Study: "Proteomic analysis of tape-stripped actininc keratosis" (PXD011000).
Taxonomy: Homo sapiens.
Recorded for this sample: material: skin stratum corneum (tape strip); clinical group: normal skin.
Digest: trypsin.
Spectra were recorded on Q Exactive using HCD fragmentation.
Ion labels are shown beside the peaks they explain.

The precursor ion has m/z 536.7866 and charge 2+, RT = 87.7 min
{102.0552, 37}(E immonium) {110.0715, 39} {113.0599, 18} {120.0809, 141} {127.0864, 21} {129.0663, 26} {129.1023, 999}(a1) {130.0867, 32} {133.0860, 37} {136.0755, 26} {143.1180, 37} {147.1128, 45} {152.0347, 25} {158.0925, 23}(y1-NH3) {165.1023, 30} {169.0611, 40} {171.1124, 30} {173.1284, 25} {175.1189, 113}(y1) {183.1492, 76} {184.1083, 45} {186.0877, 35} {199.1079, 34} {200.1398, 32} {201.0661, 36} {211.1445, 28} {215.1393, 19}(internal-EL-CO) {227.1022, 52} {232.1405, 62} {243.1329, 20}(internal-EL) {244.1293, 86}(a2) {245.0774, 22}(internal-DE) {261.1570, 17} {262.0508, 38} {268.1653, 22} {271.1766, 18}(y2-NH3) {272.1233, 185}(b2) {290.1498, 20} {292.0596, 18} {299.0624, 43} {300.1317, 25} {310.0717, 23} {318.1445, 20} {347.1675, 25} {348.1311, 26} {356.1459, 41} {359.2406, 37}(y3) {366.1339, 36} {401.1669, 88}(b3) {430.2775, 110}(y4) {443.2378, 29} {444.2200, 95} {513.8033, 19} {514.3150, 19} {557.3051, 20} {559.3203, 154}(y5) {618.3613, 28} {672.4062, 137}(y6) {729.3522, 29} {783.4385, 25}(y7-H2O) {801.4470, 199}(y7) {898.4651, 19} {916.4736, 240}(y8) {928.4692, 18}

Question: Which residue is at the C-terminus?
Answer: Arginine (R).

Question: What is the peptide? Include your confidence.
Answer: [+57.0215]-VDELEAALR
Confidence: fairly high, 85%
Other possibilities: nothing close